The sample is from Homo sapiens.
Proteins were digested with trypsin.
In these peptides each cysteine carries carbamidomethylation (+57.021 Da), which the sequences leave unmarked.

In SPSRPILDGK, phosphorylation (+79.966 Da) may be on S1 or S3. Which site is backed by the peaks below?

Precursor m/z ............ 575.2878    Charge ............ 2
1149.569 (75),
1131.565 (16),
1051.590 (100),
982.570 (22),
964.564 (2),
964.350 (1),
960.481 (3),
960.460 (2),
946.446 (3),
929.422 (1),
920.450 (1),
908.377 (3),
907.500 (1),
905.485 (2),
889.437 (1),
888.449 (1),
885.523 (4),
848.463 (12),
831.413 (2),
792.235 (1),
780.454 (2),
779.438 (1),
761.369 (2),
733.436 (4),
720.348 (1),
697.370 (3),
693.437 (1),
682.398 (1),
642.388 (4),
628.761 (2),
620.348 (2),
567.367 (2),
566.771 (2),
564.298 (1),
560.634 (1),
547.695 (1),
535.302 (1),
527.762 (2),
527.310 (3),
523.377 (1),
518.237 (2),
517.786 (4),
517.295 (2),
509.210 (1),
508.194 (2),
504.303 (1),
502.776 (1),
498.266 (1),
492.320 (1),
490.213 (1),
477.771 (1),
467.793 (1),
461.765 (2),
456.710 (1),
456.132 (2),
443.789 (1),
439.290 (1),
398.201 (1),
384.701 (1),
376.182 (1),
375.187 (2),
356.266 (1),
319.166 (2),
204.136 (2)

Fits S1, not S3: y8 at 885.523 and y9 at 982.570. The site is S1: S[Phospho]PSRPILDGK.

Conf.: very high, 99%
Labelled peaks: 204.136: y2, 319.166: y3, 508.194: b4, 566.771: precursor-NH3 2+, 620.348: b6-H3PO4, 642.388: y6, 733.436: b7-H3PO4, 831.413: b7, 848.463: b8-H3PO4, 885.523: y8, 905.485: b9-H3PO4, 929.422: b8-NH3, 946.446: b8, 964.564: y9-H2O, 982.570: y9, 1149.569: precursor